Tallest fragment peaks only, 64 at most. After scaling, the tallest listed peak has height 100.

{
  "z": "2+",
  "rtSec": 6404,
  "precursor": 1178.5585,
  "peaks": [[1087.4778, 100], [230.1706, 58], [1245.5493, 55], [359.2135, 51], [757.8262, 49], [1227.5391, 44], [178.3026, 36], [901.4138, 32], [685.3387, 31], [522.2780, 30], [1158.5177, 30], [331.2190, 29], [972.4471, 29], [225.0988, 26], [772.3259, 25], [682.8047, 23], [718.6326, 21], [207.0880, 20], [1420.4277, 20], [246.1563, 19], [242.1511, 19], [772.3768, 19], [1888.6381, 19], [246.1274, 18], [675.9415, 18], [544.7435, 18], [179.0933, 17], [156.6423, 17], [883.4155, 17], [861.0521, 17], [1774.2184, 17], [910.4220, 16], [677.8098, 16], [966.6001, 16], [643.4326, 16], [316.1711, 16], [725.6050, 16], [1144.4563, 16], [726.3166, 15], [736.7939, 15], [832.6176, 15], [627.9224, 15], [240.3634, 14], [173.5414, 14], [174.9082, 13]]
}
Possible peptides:
1. [+229.1629]-EYYSEADASHC[+57.0215]IQQILEA - 99%
Chemical formula: C99[13C]4H155N24[15N]O36S | Calculated monoisotopic mass: 2355.0892 Da | Explained intensity: 54% | Bond coverage: 9 of 17
Fragment ions: 207.0880 (internal SH-H2O), 225.0988 (internal SH), 230.1706 (cleaved tag), 242.1511 (internal IQ), 331.2190 (a_1), 359.2135 (b_1), 522.2780 (b_2), 682.8047 (b_10-H2O++), 685.3387 (b_3), 772.3768 (b_4), 883.4155 (b_5-H2O), 901.4138 (b_5), 972.4471 (b_6), 1087.4778 (b_7), 1158.5177 (b_8), 1227.5391 (b_9-H2O), 1245.5493 (b_9)

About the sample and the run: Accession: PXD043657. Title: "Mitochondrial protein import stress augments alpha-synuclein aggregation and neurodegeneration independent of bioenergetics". Species: Mus musculus. Experimental condition: material: spinal cord, Triton X-100 insoluble fraction; extract: 0.5% Triton X-100 insoluble fraction. Protease used: trypsin. Instrument: Orbitrap Fusion Lumos.